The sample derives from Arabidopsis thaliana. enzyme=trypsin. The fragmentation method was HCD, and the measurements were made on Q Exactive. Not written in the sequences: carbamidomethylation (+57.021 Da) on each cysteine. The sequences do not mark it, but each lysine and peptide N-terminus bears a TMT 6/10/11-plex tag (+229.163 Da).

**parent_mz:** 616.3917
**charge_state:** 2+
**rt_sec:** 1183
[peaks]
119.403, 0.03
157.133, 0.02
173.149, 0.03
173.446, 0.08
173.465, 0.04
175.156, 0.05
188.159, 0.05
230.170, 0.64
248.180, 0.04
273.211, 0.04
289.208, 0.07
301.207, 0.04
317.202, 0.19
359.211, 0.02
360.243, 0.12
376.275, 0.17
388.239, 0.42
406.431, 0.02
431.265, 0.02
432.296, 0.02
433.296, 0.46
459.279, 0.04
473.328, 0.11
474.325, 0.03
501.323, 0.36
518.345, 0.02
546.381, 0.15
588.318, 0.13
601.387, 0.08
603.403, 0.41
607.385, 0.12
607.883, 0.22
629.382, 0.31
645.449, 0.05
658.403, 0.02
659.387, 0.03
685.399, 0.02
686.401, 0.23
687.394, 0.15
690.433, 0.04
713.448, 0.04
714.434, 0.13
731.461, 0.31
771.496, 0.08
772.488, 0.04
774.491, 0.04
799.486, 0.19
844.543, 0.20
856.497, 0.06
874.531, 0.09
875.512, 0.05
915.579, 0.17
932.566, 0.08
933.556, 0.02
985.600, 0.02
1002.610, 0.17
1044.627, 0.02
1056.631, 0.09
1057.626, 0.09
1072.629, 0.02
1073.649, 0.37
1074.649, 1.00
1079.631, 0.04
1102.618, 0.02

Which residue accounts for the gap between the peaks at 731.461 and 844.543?
Here the gap is 113.082, a match for leucine or isoleucine (L/I) with its residue mass of 113.084.

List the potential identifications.
SAIQGIGK (secure)

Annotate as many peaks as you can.
- tag ion, 230.17
- a1, 289.21
- b1, 317.20
- a2, 360.24
- y1, 376.28
- b2, 388.24
- y2, 433.30
- a3, 473.33
- b3, 501.32
- y3, 546.38
- a4, 601.39
- y4, 603.40
- parent-H2O++, 607.39
- parent-NH3++, 607.88
- b4, 629.38
- a5, 658.40
- b5, 686.40
- y5-NH3, 714.43
- y5, 731.46
- a6, 771.50
- b6, 799.49
- y6, 844.54
- y7, 915.58

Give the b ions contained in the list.
b1, b2, b3, b4, b5 and b6.